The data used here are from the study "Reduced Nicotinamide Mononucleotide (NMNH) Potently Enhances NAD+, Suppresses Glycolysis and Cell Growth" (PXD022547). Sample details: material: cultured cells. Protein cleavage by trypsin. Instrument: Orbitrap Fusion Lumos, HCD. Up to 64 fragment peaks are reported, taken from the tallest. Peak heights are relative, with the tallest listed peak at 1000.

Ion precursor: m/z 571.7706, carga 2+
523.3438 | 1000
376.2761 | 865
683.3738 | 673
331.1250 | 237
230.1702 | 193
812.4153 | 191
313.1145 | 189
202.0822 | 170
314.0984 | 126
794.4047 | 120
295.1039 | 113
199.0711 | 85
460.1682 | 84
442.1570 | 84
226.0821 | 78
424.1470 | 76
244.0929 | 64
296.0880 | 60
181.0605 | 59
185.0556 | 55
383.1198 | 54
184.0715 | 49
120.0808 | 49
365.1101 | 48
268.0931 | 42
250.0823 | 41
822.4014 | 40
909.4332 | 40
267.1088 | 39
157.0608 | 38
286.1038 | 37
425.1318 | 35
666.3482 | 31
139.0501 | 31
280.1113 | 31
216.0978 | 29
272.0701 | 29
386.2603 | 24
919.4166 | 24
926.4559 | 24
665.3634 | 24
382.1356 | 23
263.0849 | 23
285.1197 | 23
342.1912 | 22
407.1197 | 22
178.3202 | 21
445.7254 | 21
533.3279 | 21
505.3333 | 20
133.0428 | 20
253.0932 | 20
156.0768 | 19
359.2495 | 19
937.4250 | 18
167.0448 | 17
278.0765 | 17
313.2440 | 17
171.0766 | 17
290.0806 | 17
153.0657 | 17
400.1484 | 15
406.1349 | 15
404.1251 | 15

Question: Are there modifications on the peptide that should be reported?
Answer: Yes, specifically acetylation on the N-terminus, carbamidomethylation on C5 and a TMT 6/10/11-plex tag on K7.

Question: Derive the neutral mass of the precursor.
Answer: 1141.527 Da = 2 × (m/z − 1.00728).

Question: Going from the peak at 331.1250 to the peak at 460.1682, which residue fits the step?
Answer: Gap: 129.0432 | Match: glutamate (E) | Residue mass: 129.0426

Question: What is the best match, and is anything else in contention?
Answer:
1. [Acetyl]-SSNEC[Carbamidomethyl]FK[TMT6plex] (confidence 99%)

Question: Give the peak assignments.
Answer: immonium F at 120.0808; immonium C(cam) at 133.0428; SN-H2O internal at 184.0715; b2-H2O at 199.0711; SN internal at 202.0822; NE-CO internal at 216.0978; NE-H2O internal at 226.0821; whole tag at 230.1702; NE internal at 244.0929; EC[Carbamidomethyl]-H2O internal at 272.0701; EC[Carbamidomethyl] internal at 290.0806; b3-H2O at 313.1145; b3-NH3 at 314.0984; b3 at 331.1250; y1-NH3 at 359.2495; y1 at 376.2761; NEC[Carbamidomethyl] internal at 404.1251; b4-H2O at 442.1570; b4 at 460.1682; y2-H2O at 505.3333; y2 at 523.3438; y3-H2O at 665.3634; y3-NH3 at 666.3482; y3 at 683.3738; y4-H2O at 794.4047; y4 at 812.4153; y5-NH3 at 909.4332; y5 at 926.4559